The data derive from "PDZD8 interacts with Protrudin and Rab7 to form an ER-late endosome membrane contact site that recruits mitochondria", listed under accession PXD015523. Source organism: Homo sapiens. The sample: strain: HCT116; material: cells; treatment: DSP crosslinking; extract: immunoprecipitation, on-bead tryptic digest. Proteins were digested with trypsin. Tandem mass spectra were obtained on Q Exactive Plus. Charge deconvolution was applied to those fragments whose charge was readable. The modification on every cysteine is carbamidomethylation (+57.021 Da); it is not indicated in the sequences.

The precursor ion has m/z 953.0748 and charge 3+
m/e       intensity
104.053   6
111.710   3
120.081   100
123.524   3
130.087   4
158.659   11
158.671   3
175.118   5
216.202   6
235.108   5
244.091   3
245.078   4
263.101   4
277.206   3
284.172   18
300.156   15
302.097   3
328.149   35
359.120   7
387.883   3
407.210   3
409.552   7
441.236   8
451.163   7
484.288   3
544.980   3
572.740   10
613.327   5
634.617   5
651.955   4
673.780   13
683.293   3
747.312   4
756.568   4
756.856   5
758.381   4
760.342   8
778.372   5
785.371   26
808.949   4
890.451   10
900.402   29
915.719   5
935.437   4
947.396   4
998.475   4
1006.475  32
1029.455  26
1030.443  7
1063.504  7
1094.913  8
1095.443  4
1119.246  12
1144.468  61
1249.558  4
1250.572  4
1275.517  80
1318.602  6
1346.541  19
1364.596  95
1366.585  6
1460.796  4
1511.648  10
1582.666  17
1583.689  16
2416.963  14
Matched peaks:
104.053  immonium M
120.081  immonium F
130.087  y1-NH3+
235.108  int DF-CO
244.091  int GGE
245.078  int ED
263.101  int DF
284.172  y2+
300.156  a3+
302.097  int GED
328.149  b3+
359.120  int GGED
441.236  b4+
484.288  y4+
572.740  y10++
613.327  y5+
673.780  y12++
747.312  y13++
785.371  y7+
900.402  y8+
935.437  b8+
947.396  precursor-NH3+++
1006.475  b9+
1029.455  y9+
1063.504  b10+
1144.468  y10+
1249.558  b12+
1250.572  b12+ M+1
1275.517  y11+
1346.541  y12+
1364.596  b13+
1511.648  b14+
2416.963  y22+
First choice: (ac)-ADVLDLHEAGGEDFAMDEDGDESIHK
Confidence: 0.99
Other contenders: none in contention
Mods: acetylation on the N-terminus | Formula: C119H177N31O49S | Calculated monoisotopic mass: 2856.2032 Da | Precursor error: -0.2 ppm | Intensity explained: 77% | Bond coverage: 16 of 25 | From protein: RNA-binding protein 8A (RBM8A, Q9Y5S9)